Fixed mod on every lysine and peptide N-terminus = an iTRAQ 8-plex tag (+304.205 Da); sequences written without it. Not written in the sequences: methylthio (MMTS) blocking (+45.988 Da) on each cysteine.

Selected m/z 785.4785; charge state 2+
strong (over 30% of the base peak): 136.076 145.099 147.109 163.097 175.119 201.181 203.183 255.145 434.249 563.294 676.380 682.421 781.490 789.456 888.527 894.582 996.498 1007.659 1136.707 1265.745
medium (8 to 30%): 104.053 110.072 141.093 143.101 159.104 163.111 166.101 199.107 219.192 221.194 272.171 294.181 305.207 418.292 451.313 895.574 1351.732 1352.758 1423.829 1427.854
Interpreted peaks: {"175.119": "y(1)", "272.171": "y(2)", "682.421": "y(6)", "781.490": "y(7)", "894.582": "y(8)", "1007.659": "y(9)", "1136.707": "y(10)", "434.249": "b(1)", "563.294": "b(2)", "676.380": "b(3)", "789.456": "b(4)", "888.527": "b(5)", "255.145": "y(2)-NH3", "199.107": "PT internal"}
Suggested sequence: EELIVPTIVPR
Match confidence: 0.99
Mods: only the fixed ones
Theoretical neutral mass: 1568.9444 Da
Precursor error: -1.3 ppm
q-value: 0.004
Termini: one end was not made by the enzyme
Residues whose order the peaks leave open: P6-V9

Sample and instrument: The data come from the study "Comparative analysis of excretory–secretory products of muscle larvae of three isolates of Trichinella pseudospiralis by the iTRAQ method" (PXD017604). Sampled organism(s): Trichinella pseudospiralis. Protein cleavage by trypsin. Instrument used: Q Exactive.